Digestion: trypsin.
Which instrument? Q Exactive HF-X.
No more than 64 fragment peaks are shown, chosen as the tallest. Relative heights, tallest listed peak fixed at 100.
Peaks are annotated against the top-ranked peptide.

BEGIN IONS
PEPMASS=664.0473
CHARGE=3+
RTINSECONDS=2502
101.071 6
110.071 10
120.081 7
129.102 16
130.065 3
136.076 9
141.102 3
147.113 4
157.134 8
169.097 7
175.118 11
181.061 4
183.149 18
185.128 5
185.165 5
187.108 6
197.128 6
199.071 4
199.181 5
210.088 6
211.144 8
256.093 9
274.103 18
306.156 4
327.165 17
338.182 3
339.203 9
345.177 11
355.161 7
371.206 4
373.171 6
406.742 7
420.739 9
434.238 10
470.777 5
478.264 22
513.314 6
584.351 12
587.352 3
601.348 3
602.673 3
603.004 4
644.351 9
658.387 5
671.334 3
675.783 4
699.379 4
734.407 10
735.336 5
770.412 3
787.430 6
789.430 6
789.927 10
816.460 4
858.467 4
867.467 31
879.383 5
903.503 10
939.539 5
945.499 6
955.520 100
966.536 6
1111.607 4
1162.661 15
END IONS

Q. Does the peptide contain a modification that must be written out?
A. No modification to report.

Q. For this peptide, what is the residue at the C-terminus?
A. Arginine, i.e. R.

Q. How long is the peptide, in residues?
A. Residue count: 20.

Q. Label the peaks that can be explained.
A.
y1: 175.118
y5: 513.314
y6: 584.351
y7: 699.379
y8: 770.412
y9: 867.467
y9++: 434.238
y10: 966.536
y12: 1162.661
y15++: 734.407
y18++: 903.503
y18+++: 602.673
b2: 185.128
y16-H2O++: 789.430
y16-NH3++: 789.927
a2: 157.134
int(PAH): 306.156
int(PIQ): 339.203
int(PADA): 355.161
int(PAHPVV): 601.348
int(PIQPAH): 644.351
imm(Q): 101.071
imm(H): 110.071
y18+++ iso1: 603.004

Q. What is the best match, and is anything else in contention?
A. LAPIQPAHPVVPADAPGALR - 0.99
Another precursor seems to contribute: ESGVPAEALALDR (2+), giving b3 274.103, b4 373.171, y5 587.352, y6 658.387, y7 787.430, y8 858.467, y9 955.520, y11 1111.607